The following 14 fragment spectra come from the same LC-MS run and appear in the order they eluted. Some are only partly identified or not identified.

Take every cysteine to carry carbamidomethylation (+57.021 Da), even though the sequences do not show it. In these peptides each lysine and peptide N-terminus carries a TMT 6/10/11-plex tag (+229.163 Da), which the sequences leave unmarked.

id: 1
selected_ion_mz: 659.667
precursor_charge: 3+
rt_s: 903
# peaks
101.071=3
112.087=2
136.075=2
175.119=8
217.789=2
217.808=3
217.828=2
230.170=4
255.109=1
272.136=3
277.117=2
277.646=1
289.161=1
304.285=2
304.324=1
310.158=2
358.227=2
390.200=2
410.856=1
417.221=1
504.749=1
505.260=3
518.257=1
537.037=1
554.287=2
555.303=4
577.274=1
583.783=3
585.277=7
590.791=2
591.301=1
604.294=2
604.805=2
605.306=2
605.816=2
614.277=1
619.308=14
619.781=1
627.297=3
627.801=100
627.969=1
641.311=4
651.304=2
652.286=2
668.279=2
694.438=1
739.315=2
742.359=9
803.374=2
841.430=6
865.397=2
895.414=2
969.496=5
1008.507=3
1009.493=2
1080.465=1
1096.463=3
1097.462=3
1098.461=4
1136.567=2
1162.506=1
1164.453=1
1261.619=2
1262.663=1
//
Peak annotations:
175.119: y1 +R
289.161: y2 +N
417.221: y3 +Q
554.287: y4 +H
277.646: y4++
641.311: y5 +S
742.359: y6 +T
841.430: y7 +V
969.496: y8 +Q
358.227: b1 +Q
505.260: b2 +M(+15.99)
619.308: b3 +N
895.414: b5 +P(+15.99)Y
1008.507: b6 +I
1136.567: b7 +Q
272.136: y2-NH3
591.301: a3
390.200: int P(+15.99)YI
101.071: Q immonium
112.087: R-NH3 immonium
136.075: Y immonium
230.170: whole tag
Peptide call: QM(+15.99)NP(+15.99)YIQVTSHQNR (prob. 0.70)

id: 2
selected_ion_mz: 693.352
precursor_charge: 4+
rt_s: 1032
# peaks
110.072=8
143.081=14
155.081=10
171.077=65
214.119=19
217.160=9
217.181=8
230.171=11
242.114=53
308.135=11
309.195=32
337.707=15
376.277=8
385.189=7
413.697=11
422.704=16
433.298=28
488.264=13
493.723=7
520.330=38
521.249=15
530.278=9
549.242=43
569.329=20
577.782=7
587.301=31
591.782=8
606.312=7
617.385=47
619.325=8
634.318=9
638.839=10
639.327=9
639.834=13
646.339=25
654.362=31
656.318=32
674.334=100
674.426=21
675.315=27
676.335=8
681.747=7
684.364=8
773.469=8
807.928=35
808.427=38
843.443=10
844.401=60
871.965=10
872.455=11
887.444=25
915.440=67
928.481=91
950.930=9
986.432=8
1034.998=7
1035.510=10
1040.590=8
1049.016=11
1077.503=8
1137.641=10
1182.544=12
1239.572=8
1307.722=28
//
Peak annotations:
376.277: y1 +K
433.298: y2 +G
520.330: y3 +S
617.385: y4 +P
309.195: y4++
337.707: y5++ +G
773.469: y6 +V
1040.590: y9 +P(+15.99)GP
1137.641: y10 +P
569.329: y10++
1307.722: y12 +P(+15.99)G
654.362: y12++
807.928: y15++ +P(+15.99)GH
843.443: y16++ +A
871.965: y17++ +G
928.481: y18++ +P(+15.99)
619.325: y18+++
530.278: b3 +GEN
587.301: b4 +G
674.334: b5 +S
844.401: b7 +P(+15.99)G
915.440: b8 +A
950.930: b19++
1077.503: b22++ +PVG
656.318: b5-H2O
646.339: a5
887.444: a8
143.081: int P(+15.99)G-CO
155.081: int GP
171.077: int P(+15.99)G
242.114: int P(+15.99)GA
308.135: int P(+15.99)GH
549.242: int P(+15.99)GAP(+15.99)GH
110.072: H immonium
230.171: whole tag
808.427: y15++ 13C
Peptide call: GENGSP(+15.99)GAP(+15.99)GAP(+15.99)GHP(+15.99)GPP(+15.99)GPVGPSGK (prob. 0.70)

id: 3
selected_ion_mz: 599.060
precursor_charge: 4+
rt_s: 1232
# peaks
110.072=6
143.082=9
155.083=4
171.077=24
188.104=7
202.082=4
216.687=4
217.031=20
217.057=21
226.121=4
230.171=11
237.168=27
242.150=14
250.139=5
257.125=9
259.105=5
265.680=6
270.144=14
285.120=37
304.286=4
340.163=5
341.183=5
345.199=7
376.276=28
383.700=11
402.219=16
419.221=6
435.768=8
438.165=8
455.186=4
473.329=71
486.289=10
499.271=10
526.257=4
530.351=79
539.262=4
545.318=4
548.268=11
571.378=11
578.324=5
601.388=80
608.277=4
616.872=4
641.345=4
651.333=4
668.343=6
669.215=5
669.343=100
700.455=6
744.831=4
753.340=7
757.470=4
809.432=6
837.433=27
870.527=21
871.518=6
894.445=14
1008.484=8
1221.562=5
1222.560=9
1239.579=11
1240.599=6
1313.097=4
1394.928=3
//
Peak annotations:
376.276: y1 +K
473.329: y2 +P
237.168: y2++
530.351: y3 +G
265.680: y3++
601.388: y4 +A
700.455: y5 +V
757.470: y6 +G
870.527: y7 +P(+15.99)
435.768: y7++
345.199: b1 +D
402.219: b2 +G
499.271: b3 +P
669.343: b5 +P(+15.99)G
837.433: b7 +PA
894.445: b8 +G
1239.579: b12
651.333: b5-H2O
1221.562: b12-H2O
1222.560: b12-NH3
641.345: a5
809.432: a7
143.082: int P(+15.99)G-CO
155.083: int GP
171.077: int P(+15.99)G
202.082: int NS
226.121: int GPA
259.105: int GNS
270.144: int P(+15.99)GV
285.120: int P(+15.99)GN
340.163: int PAGN
341.183: int P(+15.99)GVA
455.186: int P(+15.99)GNP(+15.99)G
230.171: whole tag
Peptide call: DGPP(+15.99)GPAGNSGSP(+15.99)GNP(+15.99)GVAGPK (prob. 0.75)

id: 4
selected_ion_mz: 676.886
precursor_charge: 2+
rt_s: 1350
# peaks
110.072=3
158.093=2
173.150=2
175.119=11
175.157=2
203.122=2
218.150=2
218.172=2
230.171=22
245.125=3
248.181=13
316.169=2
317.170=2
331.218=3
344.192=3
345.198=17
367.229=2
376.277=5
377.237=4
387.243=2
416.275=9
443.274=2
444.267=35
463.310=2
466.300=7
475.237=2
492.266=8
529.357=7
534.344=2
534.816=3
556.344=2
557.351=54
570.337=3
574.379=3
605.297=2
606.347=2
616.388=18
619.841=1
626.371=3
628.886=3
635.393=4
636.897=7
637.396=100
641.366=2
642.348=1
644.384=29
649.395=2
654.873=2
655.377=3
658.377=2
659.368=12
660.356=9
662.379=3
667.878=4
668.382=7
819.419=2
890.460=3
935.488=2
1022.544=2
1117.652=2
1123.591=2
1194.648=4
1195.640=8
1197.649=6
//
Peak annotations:
376.277: y1 +K
463.310: y2 +S
534.344: y3 +A
635.393: y4 +T
1022.544: y7 +NCL
331.218: b1 +T
605.297: b3 +NC
819.419: b5 +LT
890.460: b6 +A
667.878: p-H2O++
668.382: p-NH3++
230.171: whole tag
Peptide call: TNCLTASK (prob. 0.80)

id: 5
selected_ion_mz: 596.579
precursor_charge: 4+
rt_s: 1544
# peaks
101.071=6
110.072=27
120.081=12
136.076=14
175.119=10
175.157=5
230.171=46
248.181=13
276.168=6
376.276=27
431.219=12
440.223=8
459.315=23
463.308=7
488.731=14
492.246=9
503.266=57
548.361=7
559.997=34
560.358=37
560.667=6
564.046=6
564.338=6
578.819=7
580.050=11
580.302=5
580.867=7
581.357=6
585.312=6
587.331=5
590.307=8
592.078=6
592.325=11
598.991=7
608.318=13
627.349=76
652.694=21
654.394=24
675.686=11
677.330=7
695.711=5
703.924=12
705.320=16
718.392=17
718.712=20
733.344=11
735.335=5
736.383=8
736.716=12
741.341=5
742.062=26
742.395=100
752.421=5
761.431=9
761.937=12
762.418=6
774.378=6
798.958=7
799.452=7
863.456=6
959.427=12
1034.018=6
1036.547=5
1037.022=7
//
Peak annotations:
376.276: y1 +K
463.308: y2 +S
560.358: y3 +P
459.315: y4++ +K
654.394: y7++ +FNE
703.924: y8++ +V
761.431: y9++ +D
559.997: y10+++ +R
627.349: y12+++ +SD
503.266: b3 +SAD
590.307: b4 +S
705.320: b5 +D
431.219: b6++ +R
488.731: b7++ +D
733.344: b11++
608.318: b12+++ +K
959.427: b7-NH3
677.330: a5
592.078: p-NH3++++
120.081: F immonium
230.171: whole tag
592.325: p-NH3++++ 13C
761.937: y9++ 13C
Peptide call: SADSDRDVFNEKPSK with an M+1 precursor (prob. 0.99)

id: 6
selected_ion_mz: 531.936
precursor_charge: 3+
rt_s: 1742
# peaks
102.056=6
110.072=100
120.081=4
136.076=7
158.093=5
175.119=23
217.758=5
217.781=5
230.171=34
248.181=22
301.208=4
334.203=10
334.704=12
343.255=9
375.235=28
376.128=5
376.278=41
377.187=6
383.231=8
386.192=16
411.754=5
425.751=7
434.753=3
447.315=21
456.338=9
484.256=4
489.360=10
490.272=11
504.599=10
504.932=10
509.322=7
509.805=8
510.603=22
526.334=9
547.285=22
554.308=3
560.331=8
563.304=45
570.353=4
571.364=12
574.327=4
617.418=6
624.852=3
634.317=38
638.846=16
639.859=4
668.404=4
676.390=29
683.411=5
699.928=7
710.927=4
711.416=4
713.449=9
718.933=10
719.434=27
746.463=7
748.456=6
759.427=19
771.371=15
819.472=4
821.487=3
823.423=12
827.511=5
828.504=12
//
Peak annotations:
175.119: y1 +R
375.235: y3 +SI
547.285: y5 +GN(+0.98)
634.317: y6 +S
771.371: y7 +H
386.192: y7++
301.208: b1 +A
563.304: b3 +FD
676.390: b4 +L
823.423: b5 +M(+15.99)
158.093: y1-NH3
377.187: y7-H2O++
759.427: b5-CH4SO
510.603: p-CH4SO+++
110.072: H immonium
120.081: F immonium
230.171: whole tag
Peptide call: AFDLM(+15.99)HSGN(+0.98)SIR (prob. 0.98)

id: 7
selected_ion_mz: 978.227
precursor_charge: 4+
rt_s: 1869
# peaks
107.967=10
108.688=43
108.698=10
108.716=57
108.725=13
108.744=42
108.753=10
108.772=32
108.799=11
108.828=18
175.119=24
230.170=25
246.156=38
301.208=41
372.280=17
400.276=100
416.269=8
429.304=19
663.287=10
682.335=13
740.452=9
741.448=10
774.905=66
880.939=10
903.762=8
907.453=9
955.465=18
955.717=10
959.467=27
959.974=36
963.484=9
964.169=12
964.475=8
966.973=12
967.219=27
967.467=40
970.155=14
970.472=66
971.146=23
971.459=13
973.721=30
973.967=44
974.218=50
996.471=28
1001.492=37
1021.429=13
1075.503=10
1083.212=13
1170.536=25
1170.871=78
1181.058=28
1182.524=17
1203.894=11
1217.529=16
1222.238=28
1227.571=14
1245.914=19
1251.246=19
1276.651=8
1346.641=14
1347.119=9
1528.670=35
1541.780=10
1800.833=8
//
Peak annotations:
175.119: y1 +R
246.156: y2 +A
663.287: y5 +QCE
1021.429: y8 +TQE
774.905: y11++ +KGI
880.939: y13++ +PD
996.471: y15++ +CA
1170.536: y28+++
301.208: b1 +A
400.276: b2 +V
1001.492: b7
959.467: b15++
963.484: b22+++
907.453: y14-H2O++
372.280: a2
973.721: p-NH3++++
740.452: int PDKGI
230.170: whole tag
959.974: b15++ 13C
973.967: p-NH3++++ 13C
974.218: p-NH3++++ 13C2
1170.871: y28+++ 13C
Peptide call: AVPTQCDVTPNSRFDCAPDKGITQEQCEAR with an M+1 precursor (prob. 0.90)

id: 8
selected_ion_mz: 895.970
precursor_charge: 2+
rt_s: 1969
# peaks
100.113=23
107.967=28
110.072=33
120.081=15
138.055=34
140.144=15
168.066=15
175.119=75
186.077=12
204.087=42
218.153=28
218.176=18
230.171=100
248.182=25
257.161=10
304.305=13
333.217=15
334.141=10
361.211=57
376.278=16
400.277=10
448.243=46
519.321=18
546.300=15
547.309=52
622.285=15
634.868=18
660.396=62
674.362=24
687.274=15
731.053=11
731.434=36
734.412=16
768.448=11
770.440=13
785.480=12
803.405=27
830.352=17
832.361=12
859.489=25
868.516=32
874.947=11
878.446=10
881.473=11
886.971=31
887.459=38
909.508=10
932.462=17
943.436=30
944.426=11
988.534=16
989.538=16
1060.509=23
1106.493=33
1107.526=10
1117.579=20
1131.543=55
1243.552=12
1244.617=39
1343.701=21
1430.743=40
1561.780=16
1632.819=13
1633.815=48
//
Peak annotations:
175.119: y1 +R
546.300: y6
674.362: y7 +Q
803.405: y8 +E
932.462: y9 +E
1060.509: y10 +Q
1131.543: y11 +A
1244.617: y12 +L
1343.701: y13 +V
1430.743: y14 +S
361.211: b1 +M
448.243: b2 +S
547.309: b3 +V
660.396: b4 +L
731.434: b5 +A
859.489: b6 +Q
988.534: b7 +E
1117.579: b8 +E
257.161: y2-NH3
333.217: a1
519.321: a3
886.971: p-H2O++
887.459: p-NH3++
230.171: whole tag
989.538: b7 13C
Peptide call: MSVLAQEEQGGSAVR (prob. 0.99)

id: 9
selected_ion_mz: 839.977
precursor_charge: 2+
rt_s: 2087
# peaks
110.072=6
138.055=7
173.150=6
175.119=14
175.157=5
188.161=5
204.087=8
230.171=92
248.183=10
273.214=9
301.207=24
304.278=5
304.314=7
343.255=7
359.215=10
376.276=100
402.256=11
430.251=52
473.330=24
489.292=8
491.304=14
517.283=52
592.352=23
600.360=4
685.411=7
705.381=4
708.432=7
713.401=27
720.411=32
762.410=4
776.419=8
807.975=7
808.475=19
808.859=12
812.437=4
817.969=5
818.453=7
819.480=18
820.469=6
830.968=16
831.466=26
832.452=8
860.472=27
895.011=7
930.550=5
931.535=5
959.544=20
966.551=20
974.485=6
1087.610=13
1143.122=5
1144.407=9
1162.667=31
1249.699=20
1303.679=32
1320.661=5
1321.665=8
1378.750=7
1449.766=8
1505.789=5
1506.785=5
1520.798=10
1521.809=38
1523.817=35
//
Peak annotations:
376.276: y1 +K
491.304: y2 +D
592.352: y3 +T
720.411: y4 +Q
819.480: y5 +V
966.551: y6 +F
1162.667: y8 +PV
1249.699: y9 +S
1378.750: y10 +E
301.207: b1 +A
430.251: b2 +E
517.283: b3 +S
713.401: b5 +PV
860.472: b6 +F
959.544: b7 +V
1087.610: b8 +Q
1303.679: b10 +TD
273.214: a1
402.256: a2
489.292: a3
685.411: a5
830.968: p-H2O++
831.466: p-NH3++
230.171: whole tag
Peptide call: AESPVFVQTDK (prob. 0.99)

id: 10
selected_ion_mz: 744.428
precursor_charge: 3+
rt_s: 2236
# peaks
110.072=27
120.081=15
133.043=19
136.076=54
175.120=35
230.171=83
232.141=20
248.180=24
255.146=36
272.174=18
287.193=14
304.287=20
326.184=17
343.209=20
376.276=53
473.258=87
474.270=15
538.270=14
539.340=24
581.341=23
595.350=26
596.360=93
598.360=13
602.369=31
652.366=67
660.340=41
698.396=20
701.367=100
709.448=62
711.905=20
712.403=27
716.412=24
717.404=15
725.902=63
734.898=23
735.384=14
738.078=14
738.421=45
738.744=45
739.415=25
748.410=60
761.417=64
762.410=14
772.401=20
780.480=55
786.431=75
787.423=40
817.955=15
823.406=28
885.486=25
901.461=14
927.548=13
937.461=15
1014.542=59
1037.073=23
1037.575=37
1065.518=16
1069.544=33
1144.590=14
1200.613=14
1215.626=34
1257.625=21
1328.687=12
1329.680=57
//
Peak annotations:
376.276: y1 +K
539.340: y2 +Y
596.360: y3 +G
709.448: y4 +L
780.480: y5 +A
927.548: y6 +F
595.350: b6++
652.366: b7++ +N
725.902: b8++ +F
761.417: b9++ +A
817.955: b10++ +L
738.078: p-H2O+++
738.421: p-NH3+++
120.081: F immonium
133.043: C(cam) immonium
136.076: Y immonium
230.171: whole tag
Peptide call: SKLCQNNFALGYK with an M+1 precursor (prob. 0.99)

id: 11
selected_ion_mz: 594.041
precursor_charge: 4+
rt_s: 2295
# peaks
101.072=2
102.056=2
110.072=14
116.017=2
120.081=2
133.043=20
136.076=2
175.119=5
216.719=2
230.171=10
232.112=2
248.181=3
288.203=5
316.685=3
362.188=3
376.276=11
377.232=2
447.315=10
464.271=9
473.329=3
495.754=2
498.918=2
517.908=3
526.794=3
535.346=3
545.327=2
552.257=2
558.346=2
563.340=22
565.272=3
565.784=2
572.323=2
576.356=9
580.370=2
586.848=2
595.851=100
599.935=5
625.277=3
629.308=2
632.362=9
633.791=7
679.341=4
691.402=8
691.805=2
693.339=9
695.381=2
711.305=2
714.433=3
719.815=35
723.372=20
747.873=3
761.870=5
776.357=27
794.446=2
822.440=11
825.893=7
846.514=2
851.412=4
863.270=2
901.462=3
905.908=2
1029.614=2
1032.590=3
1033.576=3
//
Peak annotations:
376.276: y1 +K
447.315: y2 +A
576.356: y3 +E
851.412: y5 +CD
719.815: y10++
776.357: y11++ +L
517.908: y11+++
825.893: y12++ +V
905.908: y13++ +C
464.271: b2 +FS
563.340: b3 +V
723.372: b4 +C
822.440: b5 +V
761.870: b11++
558.346: y3-H2O
711.305: y10-NH3++
545.327: b3-H2O
535.346: a3
695.381: a4
794.446: a5
101.072: Q immonium
102.056: E immonium
110.072: H immonium
120.081: F immonium
133.043: C(cam) immonium
230.171: whole tag
Peptide call: FSVCVLGDQQHCDEAK with a sodium ion in place of a proton (+21.982 Da) (unlocalised) (prob. 0.90)

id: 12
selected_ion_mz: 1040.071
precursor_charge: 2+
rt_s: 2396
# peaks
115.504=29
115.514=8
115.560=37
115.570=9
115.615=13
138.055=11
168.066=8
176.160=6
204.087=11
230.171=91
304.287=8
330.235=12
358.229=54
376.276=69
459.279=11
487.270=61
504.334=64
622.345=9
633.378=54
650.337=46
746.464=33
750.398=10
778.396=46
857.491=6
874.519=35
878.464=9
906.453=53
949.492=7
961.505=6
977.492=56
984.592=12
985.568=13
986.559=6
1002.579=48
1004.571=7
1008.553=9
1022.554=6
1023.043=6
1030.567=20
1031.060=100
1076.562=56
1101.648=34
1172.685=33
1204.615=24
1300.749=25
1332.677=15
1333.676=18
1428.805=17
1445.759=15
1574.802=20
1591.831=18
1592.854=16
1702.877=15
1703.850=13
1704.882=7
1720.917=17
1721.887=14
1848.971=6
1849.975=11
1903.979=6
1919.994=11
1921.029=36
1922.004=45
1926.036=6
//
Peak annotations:
376.276: y1 +K
504.334: y2 +Q
633.378: y3 +E
746.464: y4 +L
874.519: y5 +Q
1002.579: y6 +Q
1101.648: y7 +V
1172.685: y8 +A
1300.749: y9 +Q
1428.805: y10 +Q
1720.917: y12 +EY
358.229: b1 +Q
487.270: b2 +E
650.337: b3 +Y
778.396: b4 +Q
906.453: b5 +Q
977.492: b6 +A
1076.562: b7 +V
1204.615: b8 +Q
1332.677: b9 +Q
1445.759: b10 +L
1574.802: b11 +E
1702.877: b12 +Q
857.491: y5-NH3
330.235: a1
459.279: a2
622.345: a3
750.398: a4
878.464: a5
949.492: a6
1030.567: p-H2O++
1031.060: p-NH3++
230.171: whole tag
1333.676: b9 13C
Peptide call: QEYQQAVQQLEQK with an M+1 precursor (prob. 0.99)

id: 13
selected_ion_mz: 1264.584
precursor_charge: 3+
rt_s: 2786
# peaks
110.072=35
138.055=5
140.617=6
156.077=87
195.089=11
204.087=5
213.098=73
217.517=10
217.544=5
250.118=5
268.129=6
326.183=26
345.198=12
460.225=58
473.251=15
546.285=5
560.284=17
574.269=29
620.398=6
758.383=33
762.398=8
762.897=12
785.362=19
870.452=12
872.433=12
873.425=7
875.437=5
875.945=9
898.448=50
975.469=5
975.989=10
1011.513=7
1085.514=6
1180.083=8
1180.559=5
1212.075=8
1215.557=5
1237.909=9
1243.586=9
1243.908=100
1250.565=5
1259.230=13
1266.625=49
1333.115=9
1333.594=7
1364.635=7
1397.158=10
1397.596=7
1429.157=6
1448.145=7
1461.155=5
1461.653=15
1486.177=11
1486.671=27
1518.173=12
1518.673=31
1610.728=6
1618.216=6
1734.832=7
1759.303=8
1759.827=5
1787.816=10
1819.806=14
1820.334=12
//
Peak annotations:
156.077: y1 +H
213.098: y2 +G
326.183: y3 +L
473.251: y4 +F
560.284: y5 +S
758.383: y7 +PT
872.433: y8 +N
345.198: b1 +D
460.225: b2 +D
574.269: b3 +N
785.362: b5 +PN
898.448: b6 +L
762.398: b11++
875.437: b13++ +PE
195.089: y2-H2O
870.452: a6
110.072: H immonium
762.897: b11++ 13C
875.945: b13++ 13C
Peptide call: DDNPNLPPFQRPEAEAM(+15.99)CTSFQENPTSFLGH (prob. 0.98)

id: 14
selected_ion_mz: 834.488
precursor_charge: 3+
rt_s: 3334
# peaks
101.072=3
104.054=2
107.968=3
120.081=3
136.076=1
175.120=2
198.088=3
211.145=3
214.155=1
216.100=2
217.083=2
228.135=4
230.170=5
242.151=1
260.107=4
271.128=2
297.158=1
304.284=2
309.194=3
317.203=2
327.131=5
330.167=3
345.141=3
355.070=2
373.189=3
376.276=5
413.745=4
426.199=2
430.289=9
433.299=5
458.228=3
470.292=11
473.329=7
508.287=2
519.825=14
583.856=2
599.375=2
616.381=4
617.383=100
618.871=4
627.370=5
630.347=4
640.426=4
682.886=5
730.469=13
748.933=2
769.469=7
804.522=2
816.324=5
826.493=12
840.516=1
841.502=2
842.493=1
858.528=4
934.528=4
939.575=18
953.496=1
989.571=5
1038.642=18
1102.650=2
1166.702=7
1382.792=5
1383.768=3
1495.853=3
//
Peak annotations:
376.276: y1 +K
433.299: y2 +G
617.383: y4 +PS
309.194: y4++
730.469: y5 +L
858.528: y6 +Q
317.203: b1 +S
430.289: b2 +I
640.426: b4 +PL
769.469: b5 +E
826.493: b6 +G
939.575: b7 +L
1038.642: b8 +V
1166.702: b9 +Q
1495.853: b12 +SEL
599.375: y4-H2O
840.516: y6-H2O
841.502: y6-NH3
198.088: int QS-H2O
211.145: int IP
214.155: int QL-CO
216.100: int QS
217.083: int SE
228.135: int VQ
242.151: int QL
327.131: int QSE-H2O
330.167: int SEL
345.141: int QSE
458.228: int QSEL
101.072: Q immonium
104.054: M immonium
230.170: whole tag
Peptide call: SIPLEGLVQSELM(+15.99)QLPSGK with an M+1 precursor (prob. 0.90)

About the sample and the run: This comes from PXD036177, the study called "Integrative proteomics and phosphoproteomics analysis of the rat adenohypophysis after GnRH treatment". Species of origin: Rattus norvegicus. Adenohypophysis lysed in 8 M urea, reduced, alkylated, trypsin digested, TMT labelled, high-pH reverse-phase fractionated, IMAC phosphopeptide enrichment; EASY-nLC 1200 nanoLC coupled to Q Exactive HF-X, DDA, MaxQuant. Recorded for this sample: material: adenohypophysis; multiplexed conditions: negative control and GnRH (gonadorelin) treated. The enzyme used for digestion was trypsin. These are HCD spectra.